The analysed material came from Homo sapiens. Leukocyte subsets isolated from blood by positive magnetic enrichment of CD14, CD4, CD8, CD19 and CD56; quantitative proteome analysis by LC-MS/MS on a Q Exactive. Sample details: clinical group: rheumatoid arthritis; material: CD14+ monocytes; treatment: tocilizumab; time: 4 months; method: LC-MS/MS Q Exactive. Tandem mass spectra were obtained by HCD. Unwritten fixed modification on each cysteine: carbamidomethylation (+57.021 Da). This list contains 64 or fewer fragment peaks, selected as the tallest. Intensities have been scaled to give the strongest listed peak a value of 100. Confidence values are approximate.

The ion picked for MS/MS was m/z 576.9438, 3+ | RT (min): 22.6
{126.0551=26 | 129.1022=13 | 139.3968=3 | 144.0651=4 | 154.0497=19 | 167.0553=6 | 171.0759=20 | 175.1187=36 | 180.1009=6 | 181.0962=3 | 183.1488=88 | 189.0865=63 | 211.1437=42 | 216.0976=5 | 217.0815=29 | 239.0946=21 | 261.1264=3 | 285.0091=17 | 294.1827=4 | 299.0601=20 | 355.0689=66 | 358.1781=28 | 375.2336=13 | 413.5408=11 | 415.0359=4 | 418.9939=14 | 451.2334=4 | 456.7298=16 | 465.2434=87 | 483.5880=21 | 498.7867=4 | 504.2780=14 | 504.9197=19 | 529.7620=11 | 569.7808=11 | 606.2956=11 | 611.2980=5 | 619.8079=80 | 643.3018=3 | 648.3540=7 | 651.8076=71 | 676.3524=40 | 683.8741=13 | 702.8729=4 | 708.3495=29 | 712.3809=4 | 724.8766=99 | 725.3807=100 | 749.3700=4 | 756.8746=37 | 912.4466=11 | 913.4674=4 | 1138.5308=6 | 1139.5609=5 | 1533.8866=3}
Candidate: SEPIM(ox)PEPGRDETVR (99%)
Protein: Zyxin (ZYX, Q15942)
Residues: 508-522
Protein's organism: Homo sapiens
Stretches of unproven order: S1-E2, M5-P6, P8-D11, T13-V14
Fragment matches: 175.1187 y1 +R; 375.2336 y3 +TV; 504.2780 y4 +E; 465.2434 y8++; 529.7620 y9++ +E; 651.8076 y11++ +M(ox)P; 708.3495 y12++ +I; 756.8746 y13++ +P; 504.9197 y13+++; 217.0815 b2 +SE; 912.4466 y8-NH3; 456.7298 y8-NH3++; 569.7808 y10-NH3++; 619.8079 y11-CH4SO++; 643.3018 y11-NH3++; 676.3524 y12-CH4SO++; 724.8766 y13-CH4SO++; 189.0865 a2; 358.1781 PIM(ox) internal; 725.3807 y13-CH4SO++ M+1